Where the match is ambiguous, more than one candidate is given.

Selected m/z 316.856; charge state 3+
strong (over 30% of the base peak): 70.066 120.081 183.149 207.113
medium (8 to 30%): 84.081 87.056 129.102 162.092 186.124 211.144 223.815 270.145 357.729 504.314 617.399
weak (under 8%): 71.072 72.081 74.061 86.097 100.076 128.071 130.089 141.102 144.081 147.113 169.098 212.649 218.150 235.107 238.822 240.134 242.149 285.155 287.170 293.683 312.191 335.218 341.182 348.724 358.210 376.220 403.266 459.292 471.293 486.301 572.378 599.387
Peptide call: SFPLTK(+57.02)AK
Confidence: fairly high
PTMs: carbamidomethylation on K6
Formula: C44H73N11O12
Calculated monoisotopic mass: 947.5440 Da
Explained intensity: 80%
Bonds covered: 6 of 7
Protein's organism: Homo sapiens
Measured neutral mass: 947.546 Da
Order not fixed by the main ion series: S1-F2
Fragment annotation: 70.066: imm P, 74.061: y1++, 84.081: imm K-NH3, 86.097: imm L/I, 120.081: imm F, 129.102: y1-H2O, 130.089: y1-NH3, 147.113: y1, 183.149: int. PL-CO, 207.113: a2, 211.144: int. PL, 218.150: y2, 235.107: b2, 238.822: y6+++, 287.170: int. TK(+57.02), 312.191: int. PLT, 348.724: y6-H2O++, 357.729: y6++, 358.210: int. FPL, 403.266: y3, 471.293: int. LTK(+57.02)A, 486.301: y4-H2O, 504.314: y4, 599.387: y5-H2O, 617.399: y5

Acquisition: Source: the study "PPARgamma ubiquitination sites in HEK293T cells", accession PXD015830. Sample origin: Homo sapiens. The sample: strain: HEK293T. Digestion: trypsin. Run on Q Exactive.